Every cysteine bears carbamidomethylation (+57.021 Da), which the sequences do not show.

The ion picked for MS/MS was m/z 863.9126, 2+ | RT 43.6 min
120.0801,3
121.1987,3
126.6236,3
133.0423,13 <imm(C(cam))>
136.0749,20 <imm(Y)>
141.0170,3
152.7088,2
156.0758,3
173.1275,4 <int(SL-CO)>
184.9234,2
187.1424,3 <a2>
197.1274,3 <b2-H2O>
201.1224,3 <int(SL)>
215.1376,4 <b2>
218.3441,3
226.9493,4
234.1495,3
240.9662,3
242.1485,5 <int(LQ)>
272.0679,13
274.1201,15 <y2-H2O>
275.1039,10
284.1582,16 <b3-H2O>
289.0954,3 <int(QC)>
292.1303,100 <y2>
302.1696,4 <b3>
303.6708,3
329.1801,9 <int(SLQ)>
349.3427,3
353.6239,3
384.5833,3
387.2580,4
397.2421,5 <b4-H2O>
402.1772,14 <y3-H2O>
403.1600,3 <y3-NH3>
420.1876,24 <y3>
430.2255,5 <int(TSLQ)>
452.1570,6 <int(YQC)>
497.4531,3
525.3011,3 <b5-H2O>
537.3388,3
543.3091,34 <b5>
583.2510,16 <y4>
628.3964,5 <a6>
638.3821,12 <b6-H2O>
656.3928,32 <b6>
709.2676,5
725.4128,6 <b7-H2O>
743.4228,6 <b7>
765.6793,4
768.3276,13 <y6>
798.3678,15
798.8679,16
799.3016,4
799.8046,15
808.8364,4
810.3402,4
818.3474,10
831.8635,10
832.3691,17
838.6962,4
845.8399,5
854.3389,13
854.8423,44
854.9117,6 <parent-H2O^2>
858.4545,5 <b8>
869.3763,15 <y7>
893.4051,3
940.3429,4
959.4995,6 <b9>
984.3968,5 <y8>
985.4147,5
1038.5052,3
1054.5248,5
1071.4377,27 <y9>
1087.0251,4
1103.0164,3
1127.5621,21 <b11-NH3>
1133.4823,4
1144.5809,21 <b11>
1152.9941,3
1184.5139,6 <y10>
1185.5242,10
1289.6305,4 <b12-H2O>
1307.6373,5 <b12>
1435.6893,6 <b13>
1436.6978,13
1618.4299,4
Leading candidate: ITSLQLSDTGQYQCL
Probability correct: 99%
PTMs: only the fixed ones | Calculated monoisotopic mass: 1725.8244 Da | Intensity explained: 63% | Bonds covered: 10 of 14 | Organism: Homo sapiens | Precursor neutral mass: 1725.811 Da | Order taken from the database: I1-T2, L4-Q5, G10-Q11, C14-L15

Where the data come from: Species of origin: Homo sapiens. Sample conditions: material: urine. Peptides were fragmented with HCD.